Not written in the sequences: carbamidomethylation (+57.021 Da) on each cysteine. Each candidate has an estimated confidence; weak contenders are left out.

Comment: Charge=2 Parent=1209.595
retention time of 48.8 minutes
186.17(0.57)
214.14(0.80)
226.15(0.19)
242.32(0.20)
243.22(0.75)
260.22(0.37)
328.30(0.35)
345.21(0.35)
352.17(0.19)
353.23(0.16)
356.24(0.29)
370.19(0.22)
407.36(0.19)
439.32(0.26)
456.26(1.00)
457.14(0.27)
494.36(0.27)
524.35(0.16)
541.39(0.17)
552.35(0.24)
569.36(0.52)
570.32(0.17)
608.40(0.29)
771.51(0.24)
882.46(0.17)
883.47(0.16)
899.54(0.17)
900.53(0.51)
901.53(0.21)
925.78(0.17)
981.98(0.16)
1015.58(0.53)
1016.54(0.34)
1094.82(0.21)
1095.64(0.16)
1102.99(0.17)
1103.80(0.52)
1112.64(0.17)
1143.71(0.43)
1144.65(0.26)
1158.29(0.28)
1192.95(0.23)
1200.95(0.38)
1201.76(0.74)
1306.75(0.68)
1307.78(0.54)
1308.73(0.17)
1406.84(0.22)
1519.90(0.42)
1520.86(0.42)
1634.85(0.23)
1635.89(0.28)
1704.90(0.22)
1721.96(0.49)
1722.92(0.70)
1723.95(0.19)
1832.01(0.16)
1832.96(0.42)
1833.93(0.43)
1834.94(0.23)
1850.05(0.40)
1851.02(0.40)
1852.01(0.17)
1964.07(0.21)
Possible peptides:
- NVNQIQSDNVYKDEYNSFLK, 90%
Mods: none; Elemental formula: C106H160N28O37; Monoisotopic mass: 2417.1499 Da; Matched intensity: 69%; Bond coverage: 16 of 19; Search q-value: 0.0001; Organism: Homo sapiens; Order not shown by the fragments: N1-V2, N9-V10, L19-K20
Explained peaks:
186.17	a2
214.14	b2
242.32	y2-H2O
260.22	y2
328.30	b3
407.36	y3
439.32	b4-NH3
456.26	b4
457.14	b4 iso1
494.36	y4
541.39	a5
552.35	b5-NH3
569.36	b5
570.32	b5 iso1
608.40	y5
771.51	y6
882.46	b8-NH3
899.54	b8
900.53	y7
901.53	y7 iso1
925.78	y15++
981.98	y16++
1015.58	y8
1016.54	y8 iso1
1102.99	y18++
1112.64	b10
1143.71	y9
1144.65	y9 iso1
1200.95	parent-H2O++
1306.75	y10
1307.78	y10 iso1
1519.90	y12
1520.86	y12 iso1
1634.85	y13
1635.89	y13 iso1
1704.90	y14-NH3
1721.96	y14
1832.01	y15-H2O
1832.96	y15-NH3
1833.93	y15-NH3 iso1
1850.05	y15
1851.02	y15 iso1

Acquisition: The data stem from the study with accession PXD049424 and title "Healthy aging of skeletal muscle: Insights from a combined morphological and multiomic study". Sample species: Homo sapiens. Experimental condition: material: skeletal muscle biopsy; clinical group: healthy (no neuromuscular disorder); extract: whole tissue protein lysate, tryptic digest. The peptides result from digestion with trypsin. These are HCD spectra acquired on Orbitrap Fusion Lumos. The fragment scans are low resolution (about ±0.5 m/z).